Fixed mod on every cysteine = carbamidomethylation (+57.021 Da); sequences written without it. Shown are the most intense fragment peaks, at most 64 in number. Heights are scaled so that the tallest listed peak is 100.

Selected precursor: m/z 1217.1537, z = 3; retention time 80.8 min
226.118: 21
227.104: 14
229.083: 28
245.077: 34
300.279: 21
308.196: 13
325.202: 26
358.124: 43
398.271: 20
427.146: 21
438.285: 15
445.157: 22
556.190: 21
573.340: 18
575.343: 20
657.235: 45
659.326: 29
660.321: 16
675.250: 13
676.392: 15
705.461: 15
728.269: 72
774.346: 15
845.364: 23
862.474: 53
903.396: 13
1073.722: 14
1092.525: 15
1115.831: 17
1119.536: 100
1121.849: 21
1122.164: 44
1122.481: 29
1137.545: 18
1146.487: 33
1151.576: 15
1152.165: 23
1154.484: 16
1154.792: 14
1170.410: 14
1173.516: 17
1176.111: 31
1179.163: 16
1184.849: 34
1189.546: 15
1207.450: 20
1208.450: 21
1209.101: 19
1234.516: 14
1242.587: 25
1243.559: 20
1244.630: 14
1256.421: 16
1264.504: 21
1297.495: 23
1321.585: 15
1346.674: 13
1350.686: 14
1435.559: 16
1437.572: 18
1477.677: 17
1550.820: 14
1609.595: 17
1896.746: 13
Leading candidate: IALES[Phospho]EGR[Label:13C(6)]PEEQMESDNCS[Phospho]GGDDDWTHLSSK[Label:2H(4)]
Match confidence: low
Alternative assignments: IALES[Phospho]EGR[Label:13C(6)]PEEQMES[Phospho]DNCSGGDDDWTHLSSK[Label:2H(4)] [low]; IALESEGR[Label:13C(6)]PEEQMES[Phospho]DNCS[Phospho]GGDDDWTHLSSK[Label:2H(4)] [very low]
These differ only in where the modification sits.
From protein: Sequestosome-1 (SQSTM1, Q13501) | Species: Homo sapiens | Precursor neutral mass: 3648.439 Da
Labelled peaks (best match): 325.202 (y3) | 438.285 (y4) | 575.343 (y5) | 676.392 (y6) | 862.474 (y7) | 1092.525 (y9) | 1189.546 (y10-H2O) | 1321.585 (y12) | 1435.559 (y24++)

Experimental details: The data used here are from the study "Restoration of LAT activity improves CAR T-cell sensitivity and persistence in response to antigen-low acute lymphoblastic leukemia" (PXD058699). In terms of species, the sample is from Homo sapiens. Recorded for this sample: strain: Jurkat (CD22BBz CAR clone) co-incubated with NALM6; material: cells; time: 15 min co-incubation; extract: phosphopeptides (TiO2 and Fe-NTA enrichment); fraction: high pH fraction 5. Proteins were cut into peptides with trypsin. Instrument = Q Exactive HF-X; fragmentation = HCD.